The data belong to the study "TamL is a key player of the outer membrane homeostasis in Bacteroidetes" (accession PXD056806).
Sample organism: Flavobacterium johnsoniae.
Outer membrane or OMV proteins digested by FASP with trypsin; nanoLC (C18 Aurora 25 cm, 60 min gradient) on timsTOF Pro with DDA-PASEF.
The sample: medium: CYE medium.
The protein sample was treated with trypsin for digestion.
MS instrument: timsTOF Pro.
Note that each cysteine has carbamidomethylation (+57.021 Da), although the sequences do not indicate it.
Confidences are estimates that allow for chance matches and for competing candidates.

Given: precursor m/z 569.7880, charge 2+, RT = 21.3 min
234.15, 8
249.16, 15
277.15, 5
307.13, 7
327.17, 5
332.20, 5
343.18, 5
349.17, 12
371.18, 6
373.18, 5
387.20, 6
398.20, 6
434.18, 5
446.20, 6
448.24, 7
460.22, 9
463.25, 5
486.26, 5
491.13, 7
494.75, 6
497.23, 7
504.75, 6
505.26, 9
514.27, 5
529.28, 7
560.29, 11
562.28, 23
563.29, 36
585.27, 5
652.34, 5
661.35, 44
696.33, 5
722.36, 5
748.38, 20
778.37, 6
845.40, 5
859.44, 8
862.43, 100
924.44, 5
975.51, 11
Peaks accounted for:
234.15: y2
249.16: a2
277.15: b2
349.17: y3
373.18: b3-18
448.24: y4
460.22: b4-18
505.26: y5
562.28: y6
661.35: y7
748.38: y8
845.40: y9-17
862.43: y9
975.51: y10
Top hit: YINSVGGVDSK - 0.99
Modifications: none
Molecular formula: C49H79N13O18
Theoretical neutral mass: 1137.5666 Da
Precursor mass error: -4.5 ppm
Share of listed intensity explained: 60%
Cleavages seen: 9 of 10
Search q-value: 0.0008
From protein: Polysaccharide export protein (Fjoh_0353, A5FN31)
Species: Flavobacterium johnsoniae
Measured neutral mass: 1137.561 Da
Cleavage: one end was not made by the enzyme
Stretches of unproven order: S10-K11